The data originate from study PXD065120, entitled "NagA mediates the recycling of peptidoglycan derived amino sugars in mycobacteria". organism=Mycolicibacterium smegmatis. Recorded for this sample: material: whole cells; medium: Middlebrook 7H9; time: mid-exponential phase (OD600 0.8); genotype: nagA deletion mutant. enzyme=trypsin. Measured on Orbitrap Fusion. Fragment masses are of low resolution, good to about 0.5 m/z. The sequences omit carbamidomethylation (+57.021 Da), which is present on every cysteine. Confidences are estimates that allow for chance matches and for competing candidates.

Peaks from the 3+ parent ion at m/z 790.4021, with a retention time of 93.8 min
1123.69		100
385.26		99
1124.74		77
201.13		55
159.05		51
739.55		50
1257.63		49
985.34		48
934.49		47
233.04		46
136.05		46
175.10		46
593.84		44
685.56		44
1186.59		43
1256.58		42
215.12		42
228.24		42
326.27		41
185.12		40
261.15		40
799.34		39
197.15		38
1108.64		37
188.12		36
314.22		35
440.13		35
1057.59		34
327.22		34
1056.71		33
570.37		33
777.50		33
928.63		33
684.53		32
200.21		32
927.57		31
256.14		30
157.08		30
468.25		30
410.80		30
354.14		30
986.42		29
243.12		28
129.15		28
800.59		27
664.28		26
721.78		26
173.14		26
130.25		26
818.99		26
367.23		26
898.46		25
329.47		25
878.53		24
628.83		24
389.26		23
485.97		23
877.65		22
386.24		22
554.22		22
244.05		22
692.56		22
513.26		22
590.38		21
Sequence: MEQNLEALALAEAWDNGKPIR
Chance of being right: 0.99
Runners-up: none
Modified residues: none; Error: -0.0 ppm; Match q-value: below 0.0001; Source protein: Probable aldehyde dehydrogenase (MSMEI_0879, I7G4D2); Position in protein: 92-112; Observed mass: 2368.184 Da
Matched peaks: y1-18 (157.08), imm(W) (159.05), y1 (175.10), a2 (233.04), b2-18 (243.12), b2 (261.15), y3-18 (367.23), y3 (385.26), y3 iso1 (386.24), b3 (389.26), y4 (513.26), y5 (570.37), y11^2+ (628.83), y6 (684.53), y12^2+ (685.56), b13^2+ (692.56), y14^2+ (777.50), y7 (799.34), y16^2+ (877.65), y17^2+ (934.49), y8 (985.34), y8 iso1 (986.42), y9 (1056.71), y11 (1256.58)